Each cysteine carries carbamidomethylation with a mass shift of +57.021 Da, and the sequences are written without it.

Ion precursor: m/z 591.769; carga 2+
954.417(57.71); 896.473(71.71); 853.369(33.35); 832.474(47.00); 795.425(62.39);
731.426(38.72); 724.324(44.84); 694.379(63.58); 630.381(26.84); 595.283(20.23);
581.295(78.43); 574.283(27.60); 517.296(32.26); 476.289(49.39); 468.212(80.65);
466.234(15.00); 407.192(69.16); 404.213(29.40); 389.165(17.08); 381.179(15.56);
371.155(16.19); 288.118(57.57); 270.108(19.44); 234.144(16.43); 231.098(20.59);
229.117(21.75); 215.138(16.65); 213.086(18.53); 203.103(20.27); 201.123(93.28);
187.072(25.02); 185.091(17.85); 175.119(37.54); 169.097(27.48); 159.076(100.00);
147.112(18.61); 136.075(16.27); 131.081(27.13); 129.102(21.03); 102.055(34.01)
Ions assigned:
mz,ion
175.119,y1 +R
595.283,y4 +EYQ
724.324,y5 +E
853.369,y6 +E
954.417,y7 +T
229.117,b2 +DL
201.123,a2
102.055,Imm-E
136.075,Imm-Y
Best candidate: DLTEEEYQR
Probability: 99%
Formula: C49H75N13O21
Calculated monoisotopic mass: 1181.5200 Da
Share of listed intensity explained: 24%
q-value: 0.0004
Stretches of unproven order: D1-L2, E6-Q8

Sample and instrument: The digesting enzyme was trypsin. MS2 fragmentation method: HCD.